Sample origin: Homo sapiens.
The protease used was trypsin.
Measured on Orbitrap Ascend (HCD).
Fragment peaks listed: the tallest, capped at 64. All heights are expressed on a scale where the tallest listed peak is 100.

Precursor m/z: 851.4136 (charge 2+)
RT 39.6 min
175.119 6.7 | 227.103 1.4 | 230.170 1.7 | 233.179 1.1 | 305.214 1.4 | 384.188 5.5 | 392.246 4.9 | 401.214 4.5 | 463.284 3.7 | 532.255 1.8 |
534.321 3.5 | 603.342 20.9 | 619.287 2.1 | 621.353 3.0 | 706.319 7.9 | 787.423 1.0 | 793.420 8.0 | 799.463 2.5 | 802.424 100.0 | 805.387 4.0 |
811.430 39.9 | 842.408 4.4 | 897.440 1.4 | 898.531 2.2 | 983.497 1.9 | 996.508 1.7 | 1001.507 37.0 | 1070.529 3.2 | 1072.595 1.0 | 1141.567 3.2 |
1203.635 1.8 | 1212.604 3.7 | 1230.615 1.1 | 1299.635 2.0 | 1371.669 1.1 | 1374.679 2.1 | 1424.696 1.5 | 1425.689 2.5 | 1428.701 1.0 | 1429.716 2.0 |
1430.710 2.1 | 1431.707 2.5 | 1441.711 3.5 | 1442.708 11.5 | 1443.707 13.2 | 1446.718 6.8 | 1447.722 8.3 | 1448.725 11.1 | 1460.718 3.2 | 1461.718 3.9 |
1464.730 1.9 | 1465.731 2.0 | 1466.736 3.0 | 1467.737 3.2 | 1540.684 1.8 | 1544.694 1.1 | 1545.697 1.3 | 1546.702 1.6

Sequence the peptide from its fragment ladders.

A neutral mass of 1700.813 Da follows from the precursor at m/z 851.4136 with charge 2+.

y ladder from the C-terminus, baseline water + proton = 19.018:
y1 175.119: +156.101 = R
y3 401.214: +226.095 = a mass that would fit E + P
y4 532.255: +131.041 = M
y5 619.287: +87.032 = S
y6 706.319: +87.032 = S
y7 805.387: +99.068 = V
y9 1001.507: +196.120 = a mass that would fit P + V
Whole peptide (MH+) minus the last y ion: 700.31 = a gap, not read here

b series | from N-terminus | start H+ (1.007):
b1 392.246: +391.239 = S with the terminal +304.21
b2 463.284: +71.038 = A
b3 534.321: +71.037 = A
b? 897.440: +363.119 = a gap, not read here
b? 996.508: +99.068 = V

The complement of y 1001.507 lies 167.00 from b 534.321: S(+79.97)

So far the sequence reads [TMTpro]-SAAS[Phospho][gap 196.120]VSSM[gap 226.095]R, with masses in place of the unread parts.

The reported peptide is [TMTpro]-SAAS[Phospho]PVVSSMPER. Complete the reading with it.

196.120 = PV (calculated 196.121)
226.095 = PE (calculated 226.095)
Calculated mass 1700.813 Da; observed 1700.813 Da.

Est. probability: 0.99
Marked peaks:
- prec-H3PO4²⁺, 802.42
- y9, 1001.51
- b4-H3PO4, 603.34
- y6, 706.32
- y1, 175.12
- y3-NH3, 384.19
- b1, 392.25
- y3, 401.21
- prec-H2O²⁺, 842.41
- y7, 805.39
- b2, 463.28
- y12-H3PO4, 1212.60
- b3, 534.32
- y11-H3PO4, 1141.57
- y10-H3PO4, 1070.53
- b6-H3PO4, 799.46
- b7-H3PO4, 898.53
- y5, 619.29
- y9-H2O, 983.50
- y4, 532.26
- b10-H3PO4, 1203.64
- b7, 996.51
- int PE, 227.10
- whole tag, 305.21
- b6, 897.44
- b9-H3PO4, 1072.60